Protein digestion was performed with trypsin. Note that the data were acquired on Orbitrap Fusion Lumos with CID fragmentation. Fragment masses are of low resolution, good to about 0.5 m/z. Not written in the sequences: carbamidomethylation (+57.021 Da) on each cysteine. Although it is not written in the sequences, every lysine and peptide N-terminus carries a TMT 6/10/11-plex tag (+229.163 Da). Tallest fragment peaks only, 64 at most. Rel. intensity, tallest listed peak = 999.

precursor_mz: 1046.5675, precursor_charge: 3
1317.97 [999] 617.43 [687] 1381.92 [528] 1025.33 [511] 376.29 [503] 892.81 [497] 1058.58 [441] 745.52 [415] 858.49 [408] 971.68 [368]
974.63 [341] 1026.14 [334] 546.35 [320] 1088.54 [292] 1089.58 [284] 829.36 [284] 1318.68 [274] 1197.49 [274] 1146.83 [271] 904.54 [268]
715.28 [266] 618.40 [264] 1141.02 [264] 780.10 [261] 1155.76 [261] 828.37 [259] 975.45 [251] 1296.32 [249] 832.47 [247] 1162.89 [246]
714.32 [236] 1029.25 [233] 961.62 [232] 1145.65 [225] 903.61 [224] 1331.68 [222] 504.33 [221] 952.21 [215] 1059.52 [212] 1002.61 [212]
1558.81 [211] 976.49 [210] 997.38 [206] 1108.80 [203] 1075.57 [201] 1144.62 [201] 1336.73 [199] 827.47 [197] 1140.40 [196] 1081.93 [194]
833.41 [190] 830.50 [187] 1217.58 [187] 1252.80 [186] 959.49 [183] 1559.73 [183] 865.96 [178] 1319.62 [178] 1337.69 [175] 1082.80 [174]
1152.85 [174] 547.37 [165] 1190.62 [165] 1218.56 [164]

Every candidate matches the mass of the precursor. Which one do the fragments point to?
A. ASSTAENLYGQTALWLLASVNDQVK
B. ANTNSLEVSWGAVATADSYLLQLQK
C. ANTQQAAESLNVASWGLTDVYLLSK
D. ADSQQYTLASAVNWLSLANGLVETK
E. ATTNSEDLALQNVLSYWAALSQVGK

B fits best.

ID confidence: 0.99
Peak annotations: y1 = 376.29, y2 = 504.33, y3 = 617.43, y3 13C = 618.40, y4 = 745.52, b13++ = 780.10, y5 = 858.49, b15++ = 865.96, b16-H2O++ = 892.81, b7 = 959.49, y6 = 971.68, y16++ = 997.38, b18++ = 1002.61, b8 = 1058.58, b8 13C = 1059.52, b9 = 1145.65, b23++ = 1317.97, b10 = 1331.68, y9 = 1336.73, y9 13C = 1337.69, b24++ = 1381.92, b13 = 1558.81, b13 13C = 1559.73